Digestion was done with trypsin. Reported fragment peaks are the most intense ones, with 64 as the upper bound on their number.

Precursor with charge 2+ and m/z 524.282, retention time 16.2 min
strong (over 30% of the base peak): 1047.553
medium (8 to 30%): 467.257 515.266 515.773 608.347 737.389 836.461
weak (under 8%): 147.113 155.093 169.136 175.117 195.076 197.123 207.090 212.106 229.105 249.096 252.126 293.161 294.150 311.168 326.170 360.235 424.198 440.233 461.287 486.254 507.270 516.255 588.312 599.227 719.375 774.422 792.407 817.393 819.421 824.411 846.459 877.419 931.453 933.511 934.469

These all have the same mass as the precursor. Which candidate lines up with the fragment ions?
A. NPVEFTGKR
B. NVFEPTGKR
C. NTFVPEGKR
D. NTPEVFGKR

A - NPVEFTGKR. Matching b and y ions: 10 for A, 5 for B, 4 for C and 4 for D.

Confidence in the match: confident, 99%
Peak labels: {"y1+": 175.117, "b2-NH3+": 195.076, "b2+": 212.106, "b3-H2O+": 293.161, "b3-NH3+": 294.150, "b3+": 311.168, "internal PVE": 326.170, "y3+": 360.235, "y4+": 461.287, "y8++": 467.257, "precursor-H2O++": 515.266, "precursor-NH3++": 515.773, "y5+": 608.347, "y6-H2O+": 719.375, "y6+": 737.389, "y7-NH3+": 819.421, "y7+": 836.461, "y8+": 933.511, "precursor+": 1047.553}